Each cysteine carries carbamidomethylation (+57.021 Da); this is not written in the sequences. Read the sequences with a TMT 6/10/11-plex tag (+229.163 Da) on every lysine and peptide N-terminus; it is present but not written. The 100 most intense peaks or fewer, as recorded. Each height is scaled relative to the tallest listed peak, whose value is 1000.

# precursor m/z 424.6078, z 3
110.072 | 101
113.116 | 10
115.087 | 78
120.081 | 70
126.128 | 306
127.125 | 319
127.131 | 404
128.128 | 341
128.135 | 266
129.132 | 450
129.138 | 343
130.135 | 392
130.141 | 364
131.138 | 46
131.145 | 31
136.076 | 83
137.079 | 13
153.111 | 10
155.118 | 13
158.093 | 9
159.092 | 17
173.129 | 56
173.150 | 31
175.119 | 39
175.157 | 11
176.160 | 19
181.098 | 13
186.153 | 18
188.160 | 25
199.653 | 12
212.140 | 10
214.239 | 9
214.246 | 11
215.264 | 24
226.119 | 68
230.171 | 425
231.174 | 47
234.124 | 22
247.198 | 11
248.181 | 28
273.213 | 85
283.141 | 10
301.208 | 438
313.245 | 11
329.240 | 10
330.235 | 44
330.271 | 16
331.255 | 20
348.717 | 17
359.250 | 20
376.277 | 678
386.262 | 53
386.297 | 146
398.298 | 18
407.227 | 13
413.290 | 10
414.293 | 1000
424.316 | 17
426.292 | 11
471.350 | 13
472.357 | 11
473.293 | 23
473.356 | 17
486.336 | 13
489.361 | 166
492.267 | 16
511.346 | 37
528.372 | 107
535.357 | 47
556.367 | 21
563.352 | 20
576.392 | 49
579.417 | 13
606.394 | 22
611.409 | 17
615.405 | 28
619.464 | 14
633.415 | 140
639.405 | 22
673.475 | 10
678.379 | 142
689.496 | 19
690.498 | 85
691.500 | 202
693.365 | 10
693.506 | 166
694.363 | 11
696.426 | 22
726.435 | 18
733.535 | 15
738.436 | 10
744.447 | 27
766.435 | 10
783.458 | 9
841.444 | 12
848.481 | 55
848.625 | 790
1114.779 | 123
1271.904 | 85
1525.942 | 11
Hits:
* ALPQGSIK, probability 0.99
Calculated mass: 1270.8015 Da
Intensity explained: 69%
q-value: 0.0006
Residues the ladder does not order: none
Ion assignments: 126.128 tag reporter | 127.125 tag reporter | 127.131 tag reporter | 128.128 tag reporter | 128.135 tag reporter | 129.132 tag reporter | 129.138 tag reporter | 130.135 tag reporter | 130.141 tag reporter | 131.138 tag reporter | 131.145 tag reporter | 226.119 PQ internal | 230.171 whole tag | 231.174 whole tag M+1 | 273.213 a1 | 283.141 PQG internal | 301.208 b1 | 359.250 y1-NH3 | 376.277 y1 | 386.297 a2 | 414.293 b2 | 471.350 y2-H2O | 489.361 y2 | 511.346 b3 | 576.392 y3 | 611.409 a4 | 615.405 y4-H2O | 633.415 y4 | 639.405 b4 | 696.426 b5 | 744.447 y5-NH3 | 766.435 b6-NH3 | 783.458 b6

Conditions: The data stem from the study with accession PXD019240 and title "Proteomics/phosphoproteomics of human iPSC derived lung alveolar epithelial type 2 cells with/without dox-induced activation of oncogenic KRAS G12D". The sample derives from Homo sapiens. Conditions of this sample: strain: iPSC line with NKX2-1 GFP and SFTPC tdTomato reporters; material: iPSC-derived alveolar epithelial type 2 cells; genotype: doxycycline-inducible KRAS G12D in AAVS1; extract: whole proteome; tmt mix: doxycycline vs vehicle. Enzymatic digestion was performed using trypsin. Data were collected on Q Exactive HF-X. Fragment peaks have been charge-reduced to 1+ wherever their charge could be determined.